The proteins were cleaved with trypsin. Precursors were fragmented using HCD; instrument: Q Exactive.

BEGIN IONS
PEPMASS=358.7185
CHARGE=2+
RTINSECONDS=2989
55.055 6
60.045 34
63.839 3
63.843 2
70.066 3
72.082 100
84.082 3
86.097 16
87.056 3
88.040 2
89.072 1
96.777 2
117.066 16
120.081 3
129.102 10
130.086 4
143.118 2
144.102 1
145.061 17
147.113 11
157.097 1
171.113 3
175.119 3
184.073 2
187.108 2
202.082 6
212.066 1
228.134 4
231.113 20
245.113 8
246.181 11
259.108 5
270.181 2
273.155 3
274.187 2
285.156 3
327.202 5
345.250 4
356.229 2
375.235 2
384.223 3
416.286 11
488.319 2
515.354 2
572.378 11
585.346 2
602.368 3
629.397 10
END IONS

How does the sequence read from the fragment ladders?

Since the precursor at m/z 358.7185 has charge 2+, its neutral mass is 715.422 Da.

The y series is read from the C-terminus and starts from water plus a proton (19.018):
y1 147.113: +128.095 = K
y2 246.181: +99.068 = V
y3 345.250: +99.069 = V
y4 416.286: +71.036 = A
y5 515.354: +99.068 = V
y6 572.378: +57.024 = G
y7 629.397: +57.019 = G
From the last y ion to the intact peptide (MH+): 87.03 = S

From the N-terminus, the b series, with one proton (1.007) as its origin:
b2 145.061: +144.054 = tentatively G + S, order unknown
b3 202.082: +57.021 = G

The peptide SGGVAVVK is the match, with a theoretical mass of 715.423 Da.

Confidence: 99%
Peak identities:
ion	m/z
a1	60.045
immonium V	72.082
immonium K-NH3	84.082
a2	117.066
y1-H2O	129.102
y1-NH3	130.086
int VA-CO	143.118
b2	145.061
y1	147.113
int GV	157.097
int VA	171.113
b3-H2O	184.073
b3	202.082
int GVA	228.134
y2	246.181
int VAV	270.181
int GGVA	285.156
int GVAV	327.202
y3	345.250
y4	416.286
y5	515.354
y6	572.378
y7	629.397